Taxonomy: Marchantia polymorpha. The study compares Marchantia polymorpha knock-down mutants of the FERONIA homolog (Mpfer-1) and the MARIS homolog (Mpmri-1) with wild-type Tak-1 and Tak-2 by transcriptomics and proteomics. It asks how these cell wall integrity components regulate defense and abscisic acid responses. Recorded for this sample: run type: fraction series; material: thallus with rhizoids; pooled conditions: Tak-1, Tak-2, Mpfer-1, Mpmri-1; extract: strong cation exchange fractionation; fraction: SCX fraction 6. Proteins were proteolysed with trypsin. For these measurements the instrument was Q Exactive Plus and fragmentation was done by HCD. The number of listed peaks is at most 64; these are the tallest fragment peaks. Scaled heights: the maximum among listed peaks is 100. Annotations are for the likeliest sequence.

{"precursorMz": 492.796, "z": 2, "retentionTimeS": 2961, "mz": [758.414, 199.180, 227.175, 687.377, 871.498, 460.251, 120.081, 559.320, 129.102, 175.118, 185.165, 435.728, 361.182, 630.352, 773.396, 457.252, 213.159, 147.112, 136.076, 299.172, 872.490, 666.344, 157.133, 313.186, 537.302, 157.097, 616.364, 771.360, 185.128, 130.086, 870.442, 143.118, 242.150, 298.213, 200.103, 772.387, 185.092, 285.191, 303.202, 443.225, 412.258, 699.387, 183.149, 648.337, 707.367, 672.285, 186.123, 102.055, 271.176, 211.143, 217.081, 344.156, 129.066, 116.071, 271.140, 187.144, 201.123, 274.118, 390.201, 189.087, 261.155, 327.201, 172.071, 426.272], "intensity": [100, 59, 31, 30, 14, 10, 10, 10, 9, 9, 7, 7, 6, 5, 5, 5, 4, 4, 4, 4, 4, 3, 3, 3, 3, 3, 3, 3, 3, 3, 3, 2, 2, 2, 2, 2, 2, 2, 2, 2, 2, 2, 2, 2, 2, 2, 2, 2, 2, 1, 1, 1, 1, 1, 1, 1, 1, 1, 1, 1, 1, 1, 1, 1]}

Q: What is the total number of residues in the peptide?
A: It contains 10 residues.

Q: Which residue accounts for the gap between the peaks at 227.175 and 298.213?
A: Subtraction gives 71.038, which matches the residue mass of alanine (A) (71.037).

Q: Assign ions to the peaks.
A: 175.118 is y1 +R, 361.182 is y3 +GE, 460.251 is y4 +V, 559.320 is y5 +V, 630.352 is y6 +A, 687.377 is y7 +G, 758.414 is y8 +A, 871.498 is y9 +L, 227.175 is b2 +IL, 298.213 is b3 +A, 426.272 is b5 +GA, 344.156 is y3-NH3, 443.225 is y4-NH3, 199.180 is a2, 129.066 is internal AG, 129.102 is internal VG-CO, 157.097 is internal VG, 157.133 is internal LA-CO, 185.128 is internal LA, 200.103 is internal AGA, 242.150 is internal LAG, 299.172 is internal AGAV, 313.186 is internal LAGA, 327.201 is internal GAVV, 102.055 is immonium E

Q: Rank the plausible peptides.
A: ILAGAVVGER
Confidence: very high, 99%

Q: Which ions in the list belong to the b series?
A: b2, b3 and b5.

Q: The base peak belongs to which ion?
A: m/z 758.414 is assigned as y8, that is, the last 8 residues (AGAVVGER), charge 1+.

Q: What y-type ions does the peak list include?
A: y1, y3, y4, y5, y6, y7, y8 and y9.

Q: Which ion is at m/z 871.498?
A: The peak at m/z 871.498 belongs to y9, i.e. the last 9 residues (LAGAVVGER), charge 1+.